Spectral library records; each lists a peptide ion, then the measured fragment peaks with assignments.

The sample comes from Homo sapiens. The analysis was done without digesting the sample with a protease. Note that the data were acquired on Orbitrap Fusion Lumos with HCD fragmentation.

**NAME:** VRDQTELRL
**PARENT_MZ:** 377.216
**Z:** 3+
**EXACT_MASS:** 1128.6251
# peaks
110.071, 9%; 120.081, 15% [b_2-NH3 2+]; 129.102, 13%; 175.119, 17%; 187.144, 12%; 197.129, 9%; 239.150, 30% [b_2-NH3]; 253.166, 13%;
256.177, 11% [b_2]; 269.143, 16%; 271.177, 16% [y_2-NH3]; 272.135, 12% [int. RD]; 288.203, 64% [y_2]; 326.712, 8%; 333.188, 9%; 339.845, 8%;
345.241, 8%; 371.204, 38% [b_3]; 372.203, 8%; 388.230, 26%; 399.235, 17% [int. ELR]; 401.287, 100% [y_3]; 417.246, 18%; 438.210, 10%;
456.220, 15%; 457.789, 11%; 466.204, 11%; 471.268, 15% [a_4]; 499.263, 35% [b_4]; 503.294, 9%; 507.274, 8% [y_8-NH3 2+]; 512.319, 47% [y_4-H2O];
515.786, 10% [y_8 2+]; 530.330, 64% [y_4]; 539.294, 12%; 550.299, 10%; 572.315, 9% [a_5]; 582.300, 12% [b_5-H2O]; 600.311, 8% [b_5]; 631.378, 17% [y_5]
Probability correct: 99%

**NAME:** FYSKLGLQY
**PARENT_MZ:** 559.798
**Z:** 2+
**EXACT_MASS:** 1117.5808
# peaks
120.081, 77% [Imm-F]; 129.102, 9%; 136.076, 67% [Imm-Y]; 165.055, 10%; 182.081, 26% [y_1]; 216.135, 8% [int. SK]; 242.150, 4% [int. LQ]; 247.108, 4%;
283.144, 100% [a_2]; 292.129, 13% [y_2-H2O]; 293.113, 13% [y_2-NH3]; 299.171, 6% [int. GLQ]; 310.140, 7% [y_2]; 311.139, 16% [b_2]; 386.240, 4% [int. SKLG]; 398.171, 4% [b_3];
412.256, 6% [int. LGLQ]; 412.292, 5% [int. KLGL]; 440.287, 5%; 471.329, 5%; 499.324, 17%; 516.351, 8%; 593.330, 6% [y_5]; 599.388, 4%;
609.373, 4%; 610.356, 6%; 621.341, 4% [b_5-H2O]; 627.383, 20%; 639.351, 4% [b_5]; 662.388, 7%; 696.373, 6% [b_6]; 721.425, 9% [y_6];
781.462, 4%; 790.449, 10% [y_7-H2O]; 791.434, 24%; 807.403, 4%; 808.458, 95% [y_7]; 937.516, 6% [b_8]; 954.495, 7% [y_8-NH3]; 971.521, 22% [y_8]
Probability correct: 99%

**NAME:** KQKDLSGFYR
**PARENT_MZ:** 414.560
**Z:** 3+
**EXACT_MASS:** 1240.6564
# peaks
110.071, 45%; 116.071, 100%; 120.081, 16% [b_2-H2O 2+]; 129.102, 68%; 132.102, 14%; 136.076, 27% [Imm-Y]; 175.119, 16% [y_1]; 187.144, 29%;
200.139, 10%; 240.134, 9% [b_2-NH3]; 273.135, 29%; 283.176, 11%; 284.676, 10%; 301.129, 46%; 313.187, 9%; 338.182, 20% [y_2];
344.976, 17%; 393.769, 13%; 396.236, 23%; 412.161, 30%; 430.172, 21%; 451.282, 37%; 485.251, 10% [y_3]; 496.262, 11%;
497.722, 12%; 506.728, 18%; 506.817, 12%; 510.303, 16%; 515.330, 87%; 542.272, 44% [y_4]; 559.215, 19%; 571.873, 22%;
616.237, 27%; 625.322, 8%; 625.362, 9%; 629.304, 42% [y_5]; 639.357, 35%; 770.311, 18%; 787.337, 17%; 898.405, 14%
Probability correct: 99%